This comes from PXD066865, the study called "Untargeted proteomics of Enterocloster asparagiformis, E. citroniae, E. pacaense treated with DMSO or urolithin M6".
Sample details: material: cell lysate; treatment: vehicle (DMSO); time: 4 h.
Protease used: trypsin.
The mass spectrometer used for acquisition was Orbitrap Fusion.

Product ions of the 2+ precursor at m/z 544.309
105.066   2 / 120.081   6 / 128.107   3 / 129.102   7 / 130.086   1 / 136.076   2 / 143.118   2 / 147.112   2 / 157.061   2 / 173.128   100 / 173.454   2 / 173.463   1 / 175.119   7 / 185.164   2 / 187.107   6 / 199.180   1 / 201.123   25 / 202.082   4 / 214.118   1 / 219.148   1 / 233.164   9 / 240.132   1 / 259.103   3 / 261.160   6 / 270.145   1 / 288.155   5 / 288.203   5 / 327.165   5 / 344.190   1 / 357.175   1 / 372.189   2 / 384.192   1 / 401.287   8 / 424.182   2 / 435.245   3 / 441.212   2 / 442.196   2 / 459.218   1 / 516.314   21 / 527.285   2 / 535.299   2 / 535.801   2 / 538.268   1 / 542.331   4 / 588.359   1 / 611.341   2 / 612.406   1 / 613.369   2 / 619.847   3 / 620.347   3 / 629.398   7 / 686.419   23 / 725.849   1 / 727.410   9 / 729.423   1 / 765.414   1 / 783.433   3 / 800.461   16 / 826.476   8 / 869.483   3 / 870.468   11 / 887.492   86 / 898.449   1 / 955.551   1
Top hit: SISNGIDIIR [very strong, 99%]
Modifications: none; Formula: C46H82N14O16; Bonds covered: 8 of 9; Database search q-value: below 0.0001; From protein: Oxaloacetate decarboxylase alpha subunit (ABID13_002800, A0AA41K5X9); Organism: Enterocloster citroniae
Peak labels:
* 173.13 = a2
* 175.12 = y1
* 201.12 = b2
* 202.08 = SN internal
* 259.10 = SNG internal
* 270.15 = b3-H2O
* 288.16 = b3
* 288.20 = y2
* 372.19 = ISNG internal
* 401.29 = y3
* 435.25 = y8-H2O²⁺
* 441.21 = b5-H2O
* 442.20 = b5-NH3
* 459.22 = b5
* 516.31 = y4
* 535.30 = parent-H2O²⁺
* 535.80 = parent-H2O²⁺ 13C
* 629.40 = y5
* 686.42 = y6
* 783.43 = y7-NH3
* 800.46 = y7
* 869.48 = y8-H2O
* 870.47 = y8-NH3
* 887.49 = y8
Probable co-eluting peptide: LFVNAPNALK (2+, m/z 543.82): y1 147.11, b2 261.16, y5 542.33, y6 613.37, y7 727.41, y8 826.48